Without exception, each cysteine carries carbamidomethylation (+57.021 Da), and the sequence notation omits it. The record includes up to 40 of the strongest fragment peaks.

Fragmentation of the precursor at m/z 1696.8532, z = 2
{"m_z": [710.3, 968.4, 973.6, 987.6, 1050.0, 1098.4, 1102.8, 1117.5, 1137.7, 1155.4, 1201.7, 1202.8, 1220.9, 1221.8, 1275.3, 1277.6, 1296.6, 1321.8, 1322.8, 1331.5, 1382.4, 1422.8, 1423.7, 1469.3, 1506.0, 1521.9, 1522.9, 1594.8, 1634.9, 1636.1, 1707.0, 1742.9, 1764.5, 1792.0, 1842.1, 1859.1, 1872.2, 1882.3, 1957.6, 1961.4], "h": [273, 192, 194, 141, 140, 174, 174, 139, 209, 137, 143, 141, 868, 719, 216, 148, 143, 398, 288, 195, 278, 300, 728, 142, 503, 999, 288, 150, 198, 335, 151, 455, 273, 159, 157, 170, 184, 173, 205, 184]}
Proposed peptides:
#1 FGSGWAWLVVNNGQLEIVTTPNQDNPLTEGK[Label:13C(6)15N(2)] [likely, 80%]
#2 FGSGWAWLVVNNGQLEIVTTPNQDNPITEGK[Label:13C(6)15N(2)] [long shot, 5%]
Observed mass: 3391.692 Da
Ions assigned (best match):
y(14) 1521.9
y(11) 1220.9
y(11) isotope 1221.8
y(12) 1321.8
y(13) 1422.8
y(12) isotope 1322.8
y(14) isotope 1522.9
y(15) 1634.9
b(12) 1331.5
b(17) 1872.2
y(17)-H2O 1859.1
y(29)++ 1594.8

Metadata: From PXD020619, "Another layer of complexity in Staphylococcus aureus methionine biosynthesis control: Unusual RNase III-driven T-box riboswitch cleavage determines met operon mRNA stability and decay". Sample origin: Staphylococcus aureus subsp. aureus str. Newman. Sample conditions: strain: Newman; material: cells; medium: chemically defined medium without methionine; treatment: methionine addition after methionine deprivation; dose: 10 mM methionine. Enzyme used for proteolysis: trypsin. Fragments were measured at unit resolution, so match them within 0.5 m/z.